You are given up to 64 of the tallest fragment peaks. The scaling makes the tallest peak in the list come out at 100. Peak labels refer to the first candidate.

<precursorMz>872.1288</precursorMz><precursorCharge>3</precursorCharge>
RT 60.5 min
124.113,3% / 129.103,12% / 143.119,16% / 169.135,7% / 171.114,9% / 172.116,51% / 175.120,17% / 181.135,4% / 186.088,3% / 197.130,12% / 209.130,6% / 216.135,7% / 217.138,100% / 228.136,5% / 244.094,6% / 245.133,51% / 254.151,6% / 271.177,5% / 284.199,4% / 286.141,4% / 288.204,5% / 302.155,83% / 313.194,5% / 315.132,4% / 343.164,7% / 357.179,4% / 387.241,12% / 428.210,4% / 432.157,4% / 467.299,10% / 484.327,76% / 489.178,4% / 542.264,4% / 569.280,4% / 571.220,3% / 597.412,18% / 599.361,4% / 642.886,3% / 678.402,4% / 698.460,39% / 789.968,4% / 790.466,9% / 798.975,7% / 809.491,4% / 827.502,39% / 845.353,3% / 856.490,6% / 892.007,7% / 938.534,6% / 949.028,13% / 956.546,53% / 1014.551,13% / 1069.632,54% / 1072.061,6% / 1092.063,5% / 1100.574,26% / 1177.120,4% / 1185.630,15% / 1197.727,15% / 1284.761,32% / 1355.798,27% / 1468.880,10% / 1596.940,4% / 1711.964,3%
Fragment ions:
- 175.120: y1
- 288.204: y2
- 484.327: y4
- 597.412: y5
- 698.460: y6
- 827.502: y7
- 956.546: y8
- 1069.632: y9
- 1197.727: y10
- 599.361: y10++
- 1284.761: y11
- 642.886: y11++
- 1355.798: y12
- 678.402: y12++
- 1468.880: y13
- 1596.940: y14
- 798.975: y14++
- 1711.964: y15
- 856.490: y15++
- 892.007: y16++
- 949.028: y17++
- 1014.551: y18++
- 1072.061: y19++
- 1100.574: y20++
- 1185.630: y22++
- 245.133: b2
- 302.155: b3
- 271.177: y2-NH3
- 467.299: y4-NH3
- 809.491: y7-H2O
- 938.534: y8-H2O
- 789.968: y14-H2O++
- 790.466: y14-NH3++
- 1092.063: y20-NH3++
- 1177.120: y22-NH3++
- 569.280: b6-H2O
- 217.138: a2
- 143.119: int. LG-CO
- 169.135: int. PV-CO
- 171.114: int. LG
- 186.088: int. NA
- 197.130: int. PV
- 216.135: int. SK
- 228.136: int. GLG
- 244.094: int. DQ
- 284.199: int. LGL
- 286.141: int. LGD
- 315.132: int. ADQ
- 343.164: int. GLGD
- 357.179: int. DQL
- 432.157: int. DMNA
Possible identities:
1. MLGLGDMNADQLASKLEETLPVIR - 99%
Precursor mass error: +5.3 ppm
Share of listed intensity explained: 88%
Bond coverage: 21 of 23
Residues whose order the peaks leave open: M1-L2, P21-V22

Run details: Source species: Homo sapiens. Fragmentation technique: HCD.